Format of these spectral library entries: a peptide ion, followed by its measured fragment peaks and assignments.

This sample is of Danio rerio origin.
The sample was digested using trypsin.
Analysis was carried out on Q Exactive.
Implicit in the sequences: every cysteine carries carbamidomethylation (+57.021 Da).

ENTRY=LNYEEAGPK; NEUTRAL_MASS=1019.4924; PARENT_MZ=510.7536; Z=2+
      m/z Intensity     label
=============================
   86.097       999 immonium L/I
  183.149       333
  793.370       328       y7+
  640.376       297
  425.759       205
  228.134       188       b2+
  143.118       182
  301.186       177       y3+
  501.266       171       y5+
  120.081       169
  630.307       157       y6+
  183.112       154
  372.223       152       y4+
  211.107       141   b2-NH3+
  907.413       126       y8+
  244.165       120       y2+
   72.081       111
  211.143       111
  890.386       101   y8-NH3+
  136.075        96 immonium Y
  753.461        89
  850.510        79
  129.102        78   y1-H2O+
  147.112        65       y1+
  171.112        61
  569.338        57
   84.081        54 immonium K-NH3
  200.139        53       a2+
  355.206        50
  110.071        47
  483.253        46   y5-H2O+
  199.180        43
  218.149        41
  226.154        40   y2-H2O+
  494.270        40
  346.176        40
  282.180        37
  612.297        35   y6-H2O+
  187.144        32
  130.086        30   y1-NH3+
  437.185        28
  250.118        27 internal-NY-CO
   84.045        27 immonium E-H2O
  141.102        27
  423.232        26
  131.117        25
  207.112        24
  102.055        23 immonium E
  622.370        22
  475.219        21
  293.112        21 internal-YE
  175.119        20
  416.755        20
  251.150        20
  478.725        19
  317.188        19
  227.176        19
  278.112        18 internal-NY
  633.372        18
  155.081        18 internal-GP
  468.296        18
  223.155        17
   87.056        16 immonium N
  265.118        16 internal-YE-CO
Estimated probability: 0.99

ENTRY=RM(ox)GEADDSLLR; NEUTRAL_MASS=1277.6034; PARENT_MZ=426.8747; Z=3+
      m/z Intensity     label
=============================
  213.098       999
  157.133       887
  129.102       639
  159.113       610
  175.119       580       y1+
  147.113       545
  668.325       534
  288.203       475       y2+
  260.196       428
  666.319       415
  488.319       405       y4+
  141.066       393
  187.071       382
  130.086       374
  157.061       347
  490.207       347       b4+
  136.076       328
  120.081       321
  159.076       296
  401.286       283       y3+
  603.346       266       y5+
  175.071       230
  102.055       226 immonium E
  291.166       214
  450.246       201
  650.313       195
  203.066       184
  110.071       176
  816.383       165
  738.351       160
  561.244       160       b5+
  187.107       160
  143.118       159
  115.050       158
  539.281       151
  199.180       149
  185.129       143
  123.117       141
  641.339       134
  538.291       131
  361.165       128       b3+
  529.778       123
  612.271       122 b6-CH4SO+
  101.071       119
  408.138       118
  718.373       118       y6+
  131.081       115
  271.176       115   y2-NH3+
  173.128       110
  782.351       109
  625.336       109
  240.146       103 b2-CH4SO+
  474.262       100
  931.410        98
  727.298        97 b7-CH4SO+
  115.087        96
  676.269        94       b6+
  158.092        92   y1-NH3+
  595.804        91
  204.134        91
  504.271        90
  201.123        90
  403.231        89
  217.081        88
Estimated probability: 0.99

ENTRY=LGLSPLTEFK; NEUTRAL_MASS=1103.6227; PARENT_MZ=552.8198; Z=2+
      m/z Intensity     label
=============================
   86.097       999 immonium L/I
  120.081       181 immonium F
  734.407       156       y6+
  136.075       142
  129.102       123   y1-H2O+
  294.180       100       y2+
  171.113        91       b2+
  821.437        89       y7+
  147.112        87       y1+
   84.081        86 immonium K-NH3
  143.118        73       a2+
  201.123        67 internal-LS
  199.107        66
  367.707        64      y6++
  991.548        60       y9+
  102.092        58
  102.055        58 immonium E
  524.271        55       y4+
  258.144        54 internal-GLS
  173.129        53 internal-LS-CO
  110.071        52
  130.086        50   y1-NH3+
  175.119        49
  532.322        48
   84.045        47 immonium E-H2O
  342.128        42
  159.076        39
  215.139        37 internal-LT
  197.128        37 internal-LT-H2O
  199.180        34
  183.149        33 internal-PL-CO
  452.249        32
  187.143        32 internal-LT-CO
  423.222        32       y3+
  101.071        32
  227.102        32
  460.287        31
  284.196        29       b3+
  878.486        28
  185.164        28
  249.122        28
  223.107        27
   87.056        26
  559.354        25
  169.133        24
  183.113        24 internal-LS-H2O
  244.092        24
  731.432        23
  185.092        21 internal-SP
  155.081        21
  312.190        21 internal-PLT
  216.862        21
  405.211        21   y3-H2O+
  251.102        21
  157.133        21
  660.400        20
  226.118        20
 1007.539        20
  240.134        20 internal-GLS-H2O
  217.081        20
  211.144        19 internal-PL
  115.087        19
  233.164        19
  828.480        19
Estimated probability: 0.99

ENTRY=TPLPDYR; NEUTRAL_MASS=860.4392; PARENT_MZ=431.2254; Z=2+
      m/z Intensity     label
=============================
   86.097       999 immonium L/I
  338.181       768       y2+
  201.123       660
  550.260       513       y4+
   70.066       468 immonium P
  183.148       310 internal-PL-CO
  136.075       281 immonium Y
  120.081       262
  171.112       232       a2+
  175.118       202       y1+
  199.107       201       b2+
   72.081       169
   74.060       141       a1+
  211.143       136 internal-PL
  110.071       124
  229.117       121
  129.102       116
  147.112       116
  275.634       111      y4++
  663.342        97       y5+
  288.202        93
   68.821        92
  185.164        86
  631.339        81
  373.207        78
  127.086        78
   68.825        77
  376.182        75
  529.344        72
  102.055        69
  312.190        67       b3+
  130.086        66
  104.053        66
   84.045        66
  155.081        65
   84.081        65
  175.070        64
  262.139        55
  228.134        55
   88.040        55 immonium D
  560.302        54
  158.092        53   y1-NH3+
  294.180        51   b3-H2O+
   87.055        51
  157.133        51
  346.123        48
  155.117        47
  183.113        46
  141.102        46
  416.260        46
  173.128        46
  185.128        45
  557.336        43
  658.389        42
  429.162        41
  359.151        41
  159.091        41
  531.288        39
  218.149        37
  489.264        36
   98.984        36
  213.159        34
  143.118        33
  101.071        32
Estimated probability: 0.85
Could also be: TPIPDYR 0.10

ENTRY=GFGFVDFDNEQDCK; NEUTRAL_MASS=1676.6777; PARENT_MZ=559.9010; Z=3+
      m/z Intensity     label
=============================
  120.081       999 immonium F
  177.102       633       a2+
  307.144       270       y2+
  205.097       183       b2+
  129.103       163   y1-H2O+
  147.113       153       y1+
  300.155       117
  130.086       116   y1-NH3+
  235.107       113 internal-DF-CO
  262.119       112       b3+
  175.119       112
  422.171       110       y3+
  136.076       106
  185.165       102
  215.138        92
  221.129        78
  793.311        77       y6+
  550.229        76       y4+
  533.202        76   y4-NH3+
  381.191        74
  201.123        73
  159.092        72
  263.102        67 internal-DF
  229.118        64
  908.344        59       y7+
  243.134        57
  219.149        55 internal-FV-CO
  157.134        54
  675.344        52
  213.159        49
  702.306        48
  183.113        47
  772.430        45
  331.235        45
  875.478        44
  199.181        44
  661.260        44   y5-H2O+
  776.288        43   y6-NH3+
  260.196        42
  247.144        40 internal-FV
  171.113        39
 1153.423        39
  215.103        39 internal-VD
  876.499        38
  226.082        37 internal-NE-H2O
  129.065        37
  197.128        37
  891.317        37   y7-NH3+
 1170.428        37       y9+
  762.383        37
  279.149        36
  173.128        36
  187.108        36 internal-VD-CO
  217.098        34
  169.097        34
  223.154        33
  477.198        32 internal-VDFD
  183.149        32
  360.237        32
  130.065        32
  303.213        32
  202.108        31
  185.129        30
  244.092        30 internal-NE
Estimated probability: 0.99